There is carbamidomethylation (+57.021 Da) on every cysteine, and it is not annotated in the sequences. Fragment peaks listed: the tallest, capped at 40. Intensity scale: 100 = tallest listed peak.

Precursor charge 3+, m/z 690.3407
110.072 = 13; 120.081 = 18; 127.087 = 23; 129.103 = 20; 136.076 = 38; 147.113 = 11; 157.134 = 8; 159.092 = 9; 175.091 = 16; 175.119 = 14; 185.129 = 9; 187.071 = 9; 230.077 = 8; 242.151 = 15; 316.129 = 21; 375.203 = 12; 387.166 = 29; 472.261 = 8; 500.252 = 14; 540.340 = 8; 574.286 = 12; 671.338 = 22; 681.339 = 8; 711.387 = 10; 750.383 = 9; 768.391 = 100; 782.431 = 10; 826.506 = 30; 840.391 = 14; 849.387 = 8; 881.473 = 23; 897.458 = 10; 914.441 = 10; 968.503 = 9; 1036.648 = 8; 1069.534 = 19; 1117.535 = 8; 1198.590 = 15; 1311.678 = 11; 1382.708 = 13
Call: IQLLQQETHEYYSNFR
How sure: 60%
Next best: another sequence or form (40%)
Precursor neutral mass: 2068.000 Da
Interpreted peaks:
| m/z | ion |
|---|---|
| 175.119 | y1 |
| 849.387 | y6 |
| 914.441 | y14^2 |
| 242.151 | b2 |
| 110.072 | imm. H |
| 120.081 | imm. F |
| 136.076 | imm. Y |

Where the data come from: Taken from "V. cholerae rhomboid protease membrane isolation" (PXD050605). The sample was obtained from Vibrio cholerae O1 biovar El Tor str. N16961. Sample details: strain: N16961; material: membrane fraction; fraction: gel band 10. The digest was prepared with trypsin. Data acquired on Orbitrap Fusion Lumos.